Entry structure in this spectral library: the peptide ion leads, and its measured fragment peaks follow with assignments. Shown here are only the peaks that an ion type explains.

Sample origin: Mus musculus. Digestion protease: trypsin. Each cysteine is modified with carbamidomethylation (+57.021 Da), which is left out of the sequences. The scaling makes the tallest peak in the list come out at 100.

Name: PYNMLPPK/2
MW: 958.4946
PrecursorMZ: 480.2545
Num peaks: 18
104.053 5 M immonium
129.102 38 y(1)-18
130.086 16 y(1)-17
136.076 100 Y immonium
147.113 26 y(1)
226.155 5 y(2)-18
233.128 29 a(2)
244.165 24 y(2)
261.121 7 b(2)
278.113 4 int. YN
341.219 75 y(3)
375.166 18 b(3)
478.214 4 a(4)
506.206 10 b(4)
591.297 5 a(5)
619.292 7 b(5)
699.392 9 y(6)
862.449 13 y(7)
Reliability: 99%